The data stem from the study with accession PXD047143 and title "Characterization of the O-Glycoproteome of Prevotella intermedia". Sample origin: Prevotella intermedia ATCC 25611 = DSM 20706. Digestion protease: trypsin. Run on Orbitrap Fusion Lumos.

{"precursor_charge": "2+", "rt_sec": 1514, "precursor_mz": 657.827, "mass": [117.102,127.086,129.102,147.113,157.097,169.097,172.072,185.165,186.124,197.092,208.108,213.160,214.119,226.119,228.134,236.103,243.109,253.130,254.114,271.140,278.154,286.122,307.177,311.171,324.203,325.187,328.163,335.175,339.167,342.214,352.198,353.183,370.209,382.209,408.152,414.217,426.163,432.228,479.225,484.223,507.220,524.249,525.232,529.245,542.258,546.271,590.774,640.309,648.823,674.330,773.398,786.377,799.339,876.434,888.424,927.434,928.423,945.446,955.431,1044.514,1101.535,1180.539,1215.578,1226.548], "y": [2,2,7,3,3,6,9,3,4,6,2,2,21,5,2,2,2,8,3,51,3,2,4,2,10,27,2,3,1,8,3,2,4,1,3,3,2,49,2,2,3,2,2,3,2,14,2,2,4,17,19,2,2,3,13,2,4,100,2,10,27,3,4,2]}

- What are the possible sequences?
  VNGVGDVQNPGMK (very strong, 99%)

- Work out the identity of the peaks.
  y1-H2O at 129.102; y1 at 147.113; int. GV at 157.097; int. NG at 172.072; a2 at 186.124; b2-NH3 at 197.092; b2 at 214.119; int. VQ at 228.134; int. QN at 243.109; b3-H2O at 253.130; b3-NH3 at 254.114; b3 at 271.140; y2 at 278.154; int. PGM at 286.122; int. NGVG at 328.163; y3 at 335.175; a4 at 342.214; b4-H2O at 352.198; b4-NH3 at 353.183; b4 at 370.209; y4-H2O at 414.217; y4 at 432.228; b6-H2O at 524.249; b6-NH3 at 525.232; y5-NH3 at 529.245; b6 at 542.258; y5 at 546.271; prec-H2O++ at 648.823; y6 at 674.330; y7 at 773.398; y8 at 888.424; y9-H2O at 927.434; y9-NH3 at 928.423; y9 at 945.446; y10 at 1044.514; y11 at 1101.535; y12 at 1215.578

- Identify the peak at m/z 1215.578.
  For m/z 1215.578, the assignment is y12: the last 12 residues (NGVGDVQNPGMK), charge 1+.

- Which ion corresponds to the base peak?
  It is y9 at m/z 945.446: the last 9 residues (GDVQNPGMK), charge 1+.